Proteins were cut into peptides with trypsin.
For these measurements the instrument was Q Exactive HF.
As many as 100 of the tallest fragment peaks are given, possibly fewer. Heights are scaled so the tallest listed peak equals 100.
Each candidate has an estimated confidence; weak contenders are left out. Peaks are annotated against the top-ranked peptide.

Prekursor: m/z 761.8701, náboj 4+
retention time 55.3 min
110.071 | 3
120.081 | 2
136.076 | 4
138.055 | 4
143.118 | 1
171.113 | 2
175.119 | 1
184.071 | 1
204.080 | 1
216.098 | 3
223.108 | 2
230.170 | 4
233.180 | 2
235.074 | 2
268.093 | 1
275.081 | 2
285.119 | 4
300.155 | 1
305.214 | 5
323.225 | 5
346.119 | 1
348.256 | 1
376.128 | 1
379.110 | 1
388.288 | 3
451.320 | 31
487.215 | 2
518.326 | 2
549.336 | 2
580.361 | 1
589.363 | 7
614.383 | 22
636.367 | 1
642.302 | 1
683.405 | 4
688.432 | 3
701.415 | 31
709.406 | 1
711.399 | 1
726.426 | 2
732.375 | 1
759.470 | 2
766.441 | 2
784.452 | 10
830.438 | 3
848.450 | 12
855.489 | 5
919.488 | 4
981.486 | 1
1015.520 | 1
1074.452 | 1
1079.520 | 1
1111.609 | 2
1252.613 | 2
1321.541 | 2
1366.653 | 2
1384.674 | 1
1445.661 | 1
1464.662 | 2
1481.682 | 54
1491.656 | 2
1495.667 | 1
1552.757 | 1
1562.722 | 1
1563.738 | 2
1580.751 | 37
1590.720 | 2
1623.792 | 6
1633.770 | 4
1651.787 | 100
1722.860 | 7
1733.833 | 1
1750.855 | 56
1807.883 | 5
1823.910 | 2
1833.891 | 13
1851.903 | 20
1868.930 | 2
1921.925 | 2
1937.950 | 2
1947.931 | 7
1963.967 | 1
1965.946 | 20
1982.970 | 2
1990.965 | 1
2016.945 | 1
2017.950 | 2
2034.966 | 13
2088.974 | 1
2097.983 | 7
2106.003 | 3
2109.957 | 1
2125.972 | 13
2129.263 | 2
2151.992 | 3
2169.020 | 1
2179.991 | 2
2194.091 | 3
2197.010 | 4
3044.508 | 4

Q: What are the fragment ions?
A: y(1)+ (451.320), y(2)+ (614.383), y(3)+ (701.415), y(4)+ (848.450), y(5)+ (919.488), y(6)+ (1079.520), b(2)+ (549.336), b(3)+ (636.367), b(6)+ (981.486), b(8)+ (1252.613), b(9)+ (1366.653), b(10)+ (1481.682), b(11)+ (1580.751), b(12)+ (1651.787), b(13)+ (1750.855), b(14)+ (1851.903), b(15)+ (1965.946), b(16)+ (2125.972), b(17)+ (2197.010), y(3)-H2O+ (683.405), y(4)-CH4SO+ (784.452), y(4)-H2O+ (830.438), y(5)-CH4SO+ (855.489), y(6)-CH4SO+ (1015.520), b(10)-NH3+ (1464.662), b(11)-NH3+ (1563.738), b(12)-H2O+ (1633.770), b(13)-NH3+ (1733.833), b(14)-H2O+ (1833.891), b(15)-H2O+ (1947.931), b(17)-NH3+ (2179.991), a(11)+ (1552.757), a(12)+ (1623.792), a(13)+ (1722.860), a(14)+ (1823.910), a(15)+ (1937.950), a(16)+ (2097.983), a(17)+ (2169.020), int. VA-CO (143.118), int. VA (171.113), int. TN (216.098), int. M[Oxidation]S (235.074), int. NC[Carbamidomethyl] (275.081), int. NC[Carbamidomethyl]A (346.119), int. TNC[Carbamidomethyl] (376.128), int. C[Carbamidomethyl]AM[Oxidation] (379.110), Imm-F (120.081), Imm-Y (136.076), whole tag (305.214)

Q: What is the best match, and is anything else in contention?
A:
#1 [TMTpro]-PFSTEDRDNDVAVTNC[Carbamidomethyl]AM[Oxidation]SYK[TMTpro], probability 98%

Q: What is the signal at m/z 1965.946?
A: The peak at m/z 1965.946 comes from b(15)+, that is, the first 15 residues (PFSTEDRDNDVAVTN), charge 1+.

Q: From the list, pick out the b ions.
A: b2, b3, b6, b8, b9, b10, b11, b12, b13, b14, b15, b16 and b17.

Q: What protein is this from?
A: Tenascin-R (Tnr, Q05546), residues 1273 to 1293.